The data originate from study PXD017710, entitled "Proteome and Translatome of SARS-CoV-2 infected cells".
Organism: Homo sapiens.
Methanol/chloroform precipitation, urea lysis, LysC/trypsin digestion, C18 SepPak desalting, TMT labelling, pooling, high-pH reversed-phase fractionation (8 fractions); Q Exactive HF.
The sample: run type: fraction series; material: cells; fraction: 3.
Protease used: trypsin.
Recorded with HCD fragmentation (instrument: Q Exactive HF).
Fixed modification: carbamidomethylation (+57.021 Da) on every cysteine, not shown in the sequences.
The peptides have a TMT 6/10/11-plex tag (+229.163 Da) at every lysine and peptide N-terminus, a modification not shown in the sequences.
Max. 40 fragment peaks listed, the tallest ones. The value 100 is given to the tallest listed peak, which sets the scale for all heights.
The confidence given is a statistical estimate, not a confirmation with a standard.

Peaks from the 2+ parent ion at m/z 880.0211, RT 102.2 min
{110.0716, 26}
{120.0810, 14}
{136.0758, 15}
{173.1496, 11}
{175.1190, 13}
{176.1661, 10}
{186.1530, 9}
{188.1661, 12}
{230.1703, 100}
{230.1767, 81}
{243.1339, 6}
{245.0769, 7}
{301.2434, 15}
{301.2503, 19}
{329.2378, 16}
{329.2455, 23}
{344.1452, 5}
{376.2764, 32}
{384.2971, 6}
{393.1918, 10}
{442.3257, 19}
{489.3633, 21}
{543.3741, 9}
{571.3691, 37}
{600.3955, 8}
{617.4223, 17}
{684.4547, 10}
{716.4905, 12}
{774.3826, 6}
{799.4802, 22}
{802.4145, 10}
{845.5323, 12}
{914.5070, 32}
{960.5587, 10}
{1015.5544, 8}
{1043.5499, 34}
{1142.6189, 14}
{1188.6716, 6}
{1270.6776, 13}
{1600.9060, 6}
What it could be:
1. IEVLDNTQQLK, very strong, 98%
Modifications: only the fixed ones
Molecular formula: C72[13C]8H137N17[15N]2O24
Mass error: -0.9 ppm
Intensity explained: 40%
Bonds covered: 6 of 10
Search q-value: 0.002
Protein: Phenylalanine-4-hydroxylase (PAH, P00439)
Precursor neutral mass: 1758.028 Da
Stretches of unproven order: I1-V3, N6-Q8
Marked peaks:
- 376.2764: y1
- 489.3633: y2
- 617.4223: y3
- 960.5587: y6
- 1188.6716: y8
- 571.3691: b3
- 684.4547: b4
- 799.4802: b5
- 1142.6189: b8
- 1270.6776: b9
- 600.3955: y3-17
- 543.3741: a3
- 230.1703: cleaved tag